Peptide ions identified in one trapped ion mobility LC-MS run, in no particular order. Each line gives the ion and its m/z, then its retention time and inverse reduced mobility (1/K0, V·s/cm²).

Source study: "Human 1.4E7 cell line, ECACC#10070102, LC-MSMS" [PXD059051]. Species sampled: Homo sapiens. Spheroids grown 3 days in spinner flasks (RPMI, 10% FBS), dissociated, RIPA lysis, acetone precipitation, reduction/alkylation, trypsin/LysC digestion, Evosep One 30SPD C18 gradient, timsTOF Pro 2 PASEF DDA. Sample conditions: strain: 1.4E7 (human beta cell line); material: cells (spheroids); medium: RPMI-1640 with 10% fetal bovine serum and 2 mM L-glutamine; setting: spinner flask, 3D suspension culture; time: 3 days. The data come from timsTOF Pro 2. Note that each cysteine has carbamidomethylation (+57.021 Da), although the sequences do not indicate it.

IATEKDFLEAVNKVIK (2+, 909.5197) RT 36.6 min; 1/K0 = 1.200
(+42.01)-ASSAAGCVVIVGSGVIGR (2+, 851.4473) RT 36.8 min; 1/K0 = 1.158
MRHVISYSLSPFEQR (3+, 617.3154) RT 25.8 min; 1/K0 = 0.852
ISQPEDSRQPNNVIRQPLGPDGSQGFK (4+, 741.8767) RT 21.0 min; 1/K0 = 0.986
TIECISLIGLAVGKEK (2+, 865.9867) RT 36.4 min; 1/K0 = 1.174
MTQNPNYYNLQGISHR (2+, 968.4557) RT 22.2 min; 1/K0 = 1.159
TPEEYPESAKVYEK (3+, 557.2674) RT 13.8 min; 1/K0 = 0.850
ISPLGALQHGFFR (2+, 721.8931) RT 36.5 min; 1/K0 = 1.030
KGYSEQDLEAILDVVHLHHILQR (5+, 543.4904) RT 39.2 min; 1/K0 = 0.803
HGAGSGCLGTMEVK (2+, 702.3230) RT 12.9 min; 1/K0 = 0.951
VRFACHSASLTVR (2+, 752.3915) RT 14.0 min; 1/K0 = 1.008
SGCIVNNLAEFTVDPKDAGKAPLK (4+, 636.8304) RT 32.8 min; 1/K0 = 0.901
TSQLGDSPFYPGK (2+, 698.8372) RT 24.2 min; 1/K0 = 0.971
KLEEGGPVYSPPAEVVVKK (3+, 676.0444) RT 19.9 min; 1/K0 = 0.911
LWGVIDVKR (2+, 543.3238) RT 27.3 min; 1/K0 = 0.889
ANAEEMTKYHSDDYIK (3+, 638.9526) RT 14.6 min; 1/K0 = 0.901
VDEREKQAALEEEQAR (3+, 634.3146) RT 10.3 min; 1/K0 = 0.834
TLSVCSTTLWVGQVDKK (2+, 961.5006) RT 31.6 min; 1/K0 = 1.205
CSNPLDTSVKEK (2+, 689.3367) RT 11.3 min; 1/K0 = 0.969
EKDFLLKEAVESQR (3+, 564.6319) RT 22.8 min; 1/K0 = 0.861
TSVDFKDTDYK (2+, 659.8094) RT 14.2 min; 1/K0 = 0.938
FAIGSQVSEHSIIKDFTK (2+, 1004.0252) RT 31.5 min; 1/K0 = 1.239
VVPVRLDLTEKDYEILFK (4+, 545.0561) RT 37.8 min; 1/K0 = 0.766
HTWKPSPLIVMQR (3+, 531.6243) RT 25.1 min; 1/K0 = 0.823
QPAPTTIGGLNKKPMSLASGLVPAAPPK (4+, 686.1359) RT 31.3 min; 1/K0 = 0.993
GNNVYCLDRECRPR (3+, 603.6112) RT 12.2 min; 1/K0 = 0.828
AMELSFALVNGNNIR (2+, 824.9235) RT 37.4 min; 1/K0 = 1.143
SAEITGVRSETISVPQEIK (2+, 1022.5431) RT 25.5 min; 1/K0 = 1.233
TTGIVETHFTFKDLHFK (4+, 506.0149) RT 31.1 min; 1/K0 = 0.764
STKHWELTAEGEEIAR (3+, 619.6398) RT 19.7 min; 1/K0 = 0.880
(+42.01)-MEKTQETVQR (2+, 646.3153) RT 10.2 min; 1/K0 = 0.931
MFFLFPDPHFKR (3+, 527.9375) RT 37.5 min; 1/K0 = 0.819
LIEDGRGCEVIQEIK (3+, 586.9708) RT 23.7 min; 1/K0 = 0.815
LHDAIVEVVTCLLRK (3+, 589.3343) RT 42.0 min; 1/K0 = 0.880
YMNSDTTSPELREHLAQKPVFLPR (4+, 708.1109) RT 26.5 min; 1/K0 = 0.945
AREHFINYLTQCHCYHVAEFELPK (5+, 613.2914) RT 31.2 min; 1/K0 = 0.930